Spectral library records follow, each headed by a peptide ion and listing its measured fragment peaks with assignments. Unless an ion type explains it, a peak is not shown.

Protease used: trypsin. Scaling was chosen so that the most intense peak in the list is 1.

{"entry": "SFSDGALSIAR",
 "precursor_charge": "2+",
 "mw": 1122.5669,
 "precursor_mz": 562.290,
 "x": [86.097,120.081,157.133,173.129,175.119,185.128,201.123,207.113,235.106,446.272,559.358,687.415,802.437,889.473],
 "i": [1.000,0.498,0.065,0.058,0.182,0.058,0.079,0.862,0.225,0.130,0.125,0.181,0.101,0.429],
 "annotation": ["imm. L/I","imm. F","AL-CO internal","LS-CO internal","y1","AL internal","LS internal","a2","b2","y4","y5","y7","y8","y9"]}
Assignment confidence: very high

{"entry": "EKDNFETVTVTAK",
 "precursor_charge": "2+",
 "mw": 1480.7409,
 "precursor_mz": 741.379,
 "x": [129.102,130.086,147.112,201.122,218.150,240.134,258.145,319.197,355.159,373.172,418.264,469.207,470.192,519.314,618.383,676.855,719.429,732.373,848.473,995.542,1109.581,1224.611],
 "i": [1.000,0.112,0.352,0.100,0.275,0.614,0.073,0.486,0.137,0.153,0.127,0.080,0.067,0.328,0.120,0.215,0.318,0.582,0.486,0.240,0.172,0.451],
 "annotation": ["y1-H2O","y1-NH3","y1","y2-NH3","y2","b2-H2O","b2","y3","b3-H2O","b3","y4","b4-H2O","b4-NH3","y5","y6","y12++","y7","precursor-H2O++","y8","y9","y10","y11"]}
Assignment confidence: very high

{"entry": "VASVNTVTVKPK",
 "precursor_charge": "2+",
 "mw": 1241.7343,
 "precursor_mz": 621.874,
 "x": [129.102,130.087,143.118,147.113,159.113,171.113,187.107,201.124,240.134,244.166,258.145,339.203,372.260,536.822,671.447,772.495,886.537,1072.643],
 "i": [1.000,0.097,0.340,0.373,0.178,0.404,0.089,0.115,0.316,0.334,0.302,0.166,0.169,0.180,0.150,0.192,0.447,0.239],
 "annotation": ["y1-H2O","y1-NH3","a2","y1","SV-CO internal","b2","SV internal","TV internal","b3-H2O","y2","b3","b4-H2O","y3","y10++","y6","y7","y8","y10"]}
Assignment confidence: very high

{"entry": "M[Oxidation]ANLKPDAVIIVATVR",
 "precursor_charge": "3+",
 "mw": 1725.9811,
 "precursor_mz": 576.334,
 "x": [175.119,191.085,219.079,375.235,446.273,545.340,658.426,771.515,857.421,956.486],
 "i": [0.442,0.153,0.175,0.152,0.529,1.000,0.831,0.363,0.319,0.545],
 "annotation": ["y1","a2","b2","y3","y4","y5","y6","y7","b8","b9"]}
Assignment confidence: very high